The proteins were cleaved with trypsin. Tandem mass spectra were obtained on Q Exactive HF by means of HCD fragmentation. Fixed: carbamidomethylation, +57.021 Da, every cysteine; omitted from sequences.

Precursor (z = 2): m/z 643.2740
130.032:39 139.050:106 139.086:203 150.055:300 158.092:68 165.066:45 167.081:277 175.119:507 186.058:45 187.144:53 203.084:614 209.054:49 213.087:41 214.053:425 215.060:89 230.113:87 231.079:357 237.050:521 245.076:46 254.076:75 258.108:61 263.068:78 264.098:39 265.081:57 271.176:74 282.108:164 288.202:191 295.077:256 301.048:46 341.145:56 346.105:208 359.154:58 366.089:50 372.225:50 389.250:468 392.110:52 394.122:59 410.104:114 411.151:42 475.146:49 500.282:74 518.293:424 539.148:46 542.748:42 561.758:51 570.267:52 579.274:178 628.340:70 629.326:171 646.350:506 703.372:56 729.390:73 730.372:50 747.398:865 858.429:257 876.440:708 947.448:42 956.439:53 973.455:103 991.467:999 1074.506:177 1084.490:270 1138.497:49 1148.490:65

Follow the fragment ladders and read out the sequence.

A neutral mass of 1284.533 Da follows from the precursor at m/z 643.2740 with charge 2+.

Reading from the C-terminal end, the y series starts at water plus a proton (19.018):
y1 175.119: +156.101 = R
y2 288.202: +113.083 = L/I
y3 389.250: +101.048 = T
y4 518.293: +129.043 = E
y5 646.350: +128.057 = Q
y6 747.398: +101.048 = T
y7 876.440: +129.042 = E
y8 991.467: +115.027 = D
y9 1138.497: +147.030 = M(+15.99)
Taking the last y ion from MH+ leaves 147.04 = M(+15.99)

b ions read from the N-terminal end; the starting point is a proton (1.007):
b2 295.077: +294.070 = a gap consistent with M(+15.99) + M(+15.99)
b3 410.104: +115.027 = D
b4 539.148: +129.044 = E

The matching peptide is M[Oxidation]M[Oxidation]DETQETLR; 1284.533 Da is its calculated mass. Note that the steps do not separate L from I.

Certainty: 99%
Labelled peaks: 158.092 y1-NH3, 175.119 y1, 230.113 int(TQ), 231.079 b2-CH4SO, 245.076 int(DE), 258.108 int(QE), 263.068 int(M[Oxidation]D), 271.176 y2-NH3, 288.202 y2, 295.077 b2, 341.145 int(ETQ-H2O), 346.105 b3-CH4SO, 359.154 int(ETQ), 372.225 y3-NH3, 389.250 y3, 392.110 int(M[Oxidation]DE), 410.104 b3, 475.146 b4-CH4SO, 500.282 y4-H2O, 518.293 y4, 539.148 b4, 628.340 y5-H2O, 629.326 y5-NH3, 646.350 y5, 729.390 y6-H2O, 730.372 y6-NH3, 747.398 y6, 858.429 y7-H2O, 876.440 y7, 973.455 y8-H2O, 991.467 y8, 1074.506 y9-CH4SO, 1138.497 y9